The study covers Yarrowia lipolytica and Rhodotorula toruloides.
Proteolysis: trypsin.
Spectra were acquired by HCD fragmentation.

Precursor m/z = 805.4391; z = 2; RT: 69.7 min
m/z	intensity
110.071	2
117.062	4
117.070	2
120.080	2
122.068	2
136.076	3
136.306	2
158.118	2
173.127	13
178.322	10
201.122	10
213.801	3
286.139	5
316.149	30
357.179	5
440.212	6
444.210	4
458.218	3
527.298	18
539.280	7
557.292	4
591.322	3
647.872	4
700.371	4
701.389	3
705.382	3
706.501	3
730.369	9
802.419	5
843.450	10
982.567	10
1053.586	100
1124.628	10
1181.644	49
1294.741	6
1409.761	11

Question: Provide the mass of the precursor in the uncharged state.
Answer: 1608.864 Da, where the mass equals 2 times (m/z − 1.00728).

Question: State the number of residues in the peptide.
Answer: It has 15 residues.

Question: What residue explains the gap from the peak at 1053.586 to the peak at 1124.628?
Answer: Subtraction gives 71.042, which matches the residue mass of alanine (A) (71.037).

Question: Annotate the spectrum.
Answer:
  730.369 y6
  843.450 y7 +L
  1053.586 y9 +PI
  527.298 y9++
  1124.628 y10 +A
  1181.644 y11 +G
  591.322 y11++
  1294.741 y12 +I
  647.872 y12++
  1409.761 y13 +D
  705.382 y13++
  201.122 b2 +TV
  316.149 b3 +D
  557.292 b6 +IGA
  539.280 b6-H2O
  173.127 a2
  286.139 int DIG
  357.179 int DIGA
  110.071 immonium H

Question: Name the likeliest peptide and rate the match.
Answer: TVDIGAPILSMHSIR
Probability correct: 0.99

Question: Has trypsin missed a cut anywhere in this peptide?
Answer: No, none.